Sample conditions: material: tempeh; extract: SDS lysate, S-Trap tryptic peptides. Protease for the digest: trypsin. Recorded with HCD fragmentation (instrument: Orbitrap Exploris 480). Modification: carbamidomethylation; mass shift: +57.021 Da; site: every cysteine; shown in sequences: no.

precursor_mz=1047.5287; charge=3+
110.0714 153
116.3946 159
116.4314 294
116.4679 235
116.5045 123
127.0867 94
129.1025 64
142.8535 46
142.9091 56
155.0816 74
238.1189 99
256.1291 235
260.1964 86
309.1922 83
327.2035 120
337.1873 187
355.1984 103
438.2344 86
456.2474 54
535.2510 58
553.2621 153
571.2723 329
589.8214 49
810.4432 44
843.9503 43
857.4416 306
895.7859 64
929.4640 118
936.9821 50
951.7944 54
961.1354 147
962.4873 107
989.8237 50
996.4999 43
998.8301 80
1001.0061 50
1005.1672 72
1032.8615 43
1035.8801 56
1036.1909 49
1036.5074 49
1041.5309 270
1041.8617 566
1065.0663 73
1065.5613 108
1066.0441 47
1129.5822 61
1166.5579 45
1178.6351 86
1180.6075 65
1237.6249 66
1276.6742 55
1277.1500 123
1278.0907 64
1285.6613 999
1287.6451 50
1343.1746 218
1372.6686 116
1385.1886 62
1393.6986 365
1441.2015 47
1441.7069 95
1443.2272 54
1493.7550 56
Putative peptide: GPTVTDPNTEKQGEVFYVPRDENLGHLK (confidence 99%)
Modified residues: none
Molecular formula: C138H214N38O46
Error: +2.2 ppm
Intensity explained: 68%
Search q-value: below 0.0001
Observed mass: 3139.564 Da
Order not fixed by the main ion series: G1-P2, P7-T9, G13-E14, V15-V18, P19-D21, E22-G25, L27-K28
Explained peaks: 110.0714 [imm(H)], 127.0867 [a2], 129.1025 [y1-H2O], 155.0816 [b2], 238.1189 [b3-H2O], 256.1291 [b3], 260.1964 [y2], 327.2035 [a4], 337.1873 [b4-H2O], 355.1984 [b4], 438.2344 [b5-H2O], 456.2474 [b5], 553.2621 [b6-H2O], 571.2723 [b6], 589.8214 [y10++], 810.4432 [y7], 843.9503 [y14++], 936.9821 [y16++], 962.4873 [y25+++], 1001.0061 [y17++], 1041.5309 [precursor-H2O+++], 1041.8617 [precursor-NH3+++], 1065.0663 [y18++], 1065.5613 [y18++ 13C], 1129.5822 [y19++], 1178.6351 [y10], 1277.1500 [y22-NH3++], 1285.6613 [y22++], 1343.1746 [y23++], 1372.6686 [b25++], 1385.1886 [y24-NH3++], 1393.6986 [y24++], 1441.2015 [b26++], 1441.7069 [b26++ 13C], 1443.2272 [y25++], 1493.7550 [y26++]